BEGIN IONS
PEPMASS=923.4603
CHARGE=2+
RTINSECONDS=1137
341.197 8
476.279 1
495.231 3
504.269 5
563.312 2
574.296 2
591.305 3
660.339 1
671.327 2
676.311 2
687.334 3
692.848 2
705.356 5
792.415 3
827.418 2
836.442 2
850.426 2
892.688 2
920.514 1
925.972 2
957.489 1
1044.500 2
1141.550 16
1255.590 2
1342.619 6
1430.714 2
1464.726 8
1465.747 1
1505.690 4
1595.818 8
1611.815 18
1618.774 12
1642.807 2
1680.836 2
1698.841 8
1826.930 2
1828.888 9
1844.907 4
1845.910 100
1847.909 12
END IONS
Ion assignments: 1044.500 (y9); 1141.550 (y10 +P); 1255.590 (y11 +N); 1342.619 (y12 +S); 1505.690 (y13 +Y); 1618.774 (y14 +L); 591.305 (b5); 705.356 (b6 +N); 1464.726 (b13); 1611.815 (b14 +F); 1698.841 (b15 +S); 1680.836 (b15-H2O)
Putative peptide: NILYSNPSEHPVLFSE
Chance of being right: 0.99
Not ruled out: -
Elemental formula: C84H124N20O27 | Intensity explained: 32% | Bonds covered: 9 of 15 | Taxon: Caenorhabditis elegans

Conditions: Organism(s): Caenorhabditis elegans. Cleavage enzyme: Glu-C.